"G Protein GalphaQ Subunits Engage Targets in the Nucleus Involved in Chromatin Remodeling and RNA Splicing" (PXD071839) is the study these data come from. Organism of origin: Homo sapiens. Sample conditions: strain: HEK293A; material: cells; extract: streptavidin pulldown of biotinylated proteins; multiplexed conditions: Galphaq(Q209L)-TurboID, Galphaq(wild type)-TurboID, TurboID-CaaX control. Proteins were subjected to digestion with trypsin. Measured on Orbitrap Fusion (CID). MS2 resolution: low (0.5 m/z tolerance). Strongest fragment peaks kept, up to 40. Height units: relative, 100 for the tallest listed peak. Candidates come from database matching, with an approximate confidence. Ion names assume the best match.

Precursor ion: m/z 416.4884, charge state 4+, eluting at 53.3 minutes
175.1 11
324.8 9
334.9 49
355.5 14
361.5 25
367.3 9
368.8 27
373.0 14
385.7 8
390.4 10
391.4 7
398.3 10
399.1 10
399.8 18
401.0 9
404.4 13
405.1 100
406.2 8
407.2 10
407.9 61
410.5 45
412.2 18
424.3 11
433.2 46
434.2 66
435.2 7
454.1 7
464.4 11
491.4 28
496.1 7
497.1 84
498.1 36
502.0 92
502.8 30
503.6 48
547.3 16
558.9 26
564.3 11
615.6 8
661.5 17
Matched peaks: 175.1 -> y1+ | 334.9 -> y5+++ | 368.8 -> y3++ | 373.0 -> y6+++ | 399.8 -> b4++ | 412.2 -> parent-H2O++++ | 433.2 -> y4++ | 434.2 -> b1+ | 435.2 -> b1+ iso1 | 454.1 -> b6+++ | 464.4 -> b5++ | 497.1 -> b7+++ | 502.0 -> y5++ | 547.3 -> b2+ | 558.9 -> y6++ | 615.6 -> y7++ | 661.5 -> b3+
Putative peptide: [TMTpro]-ELNHEK[TMTpro]ER 99%
PTMs: a TMTpro tag on the N-terminus and a TMTpro tag on K6 | Elemental formula: C59[13C]14H121N17[15N]4O22 | Precursor error: -6.1 ppm | Bond coverage: 7 of 7 | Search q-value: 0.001 | Precursor neutral mass: 1661.924 Da | Stretches of unproven order: none